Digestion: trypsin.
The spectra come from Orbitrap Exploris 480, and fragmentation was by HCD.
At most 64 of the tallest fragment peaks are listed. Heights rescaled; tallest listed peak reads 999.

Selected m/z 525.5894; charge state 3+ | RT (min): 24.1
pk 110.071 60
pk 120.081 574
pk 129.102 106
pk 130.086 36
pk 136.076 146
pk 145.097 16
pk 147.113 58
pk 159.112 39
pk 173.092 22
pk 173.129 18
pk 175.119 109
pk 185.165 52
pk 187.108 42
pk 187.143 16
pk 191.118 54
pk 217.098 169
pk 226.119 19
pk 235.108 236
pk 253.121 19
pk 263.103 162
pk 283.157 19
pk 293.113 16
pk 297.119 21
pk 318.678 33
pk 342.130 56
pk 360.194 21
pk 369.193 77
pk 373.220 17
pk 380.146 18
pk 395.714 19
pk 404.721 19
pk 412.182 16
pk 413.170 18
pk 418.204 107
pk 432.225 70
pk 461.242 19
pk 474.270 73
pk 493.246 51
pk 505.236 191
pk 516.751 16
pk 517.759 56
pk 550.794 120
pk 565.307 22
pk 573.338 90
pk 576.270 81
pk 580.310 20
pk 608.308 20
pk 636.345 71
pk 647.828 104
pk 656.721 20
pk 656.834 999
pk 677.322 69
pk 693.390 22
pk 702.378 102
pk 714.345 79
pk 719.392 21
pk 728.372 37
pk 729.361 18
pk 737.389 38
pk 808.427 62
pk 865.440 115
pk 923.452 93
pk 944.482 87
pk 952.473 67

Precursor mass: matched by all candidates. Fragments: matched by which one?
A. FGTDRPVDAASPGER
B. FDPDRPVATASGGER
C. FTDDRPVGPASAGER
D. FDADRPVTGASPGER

B, that is, FDPDRPVATASGGER. Matched b and y ions stand at 2 for A, 12 for B, 4 for C and 4 for D.

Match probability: 99%
Peak assignments: y1 = 175.119 | y4 = 418.204 | y5 = 505.236 | y5^2 = 253.121 | y6 = 576.270 | y7 = 677.322 | y10 = 944.482 | y11^2 = 550.794 | y12^2 = 608.308 | y13^2 = 656.834 | y14^2 = 714.345 | b2 = 263.103 | y13-H2O^2 = 647.828 | a2 = 235.108 | int. AT-CO = 145.097 | int. AT = 173.092 | int. PDRPV = 565.307 | int. PDRPVA = 636.345 | Imm-F = 120.081
Likely interfering peptide: VSYEVTPTR, charge 2, m/z 526.27; its peaks: b2 = 187.108 | y3 = 373.220 | y4 = 474.270 | y5 = 573.338 | y6 = 702.378 | y7 = 865.440 | y8 = 952.473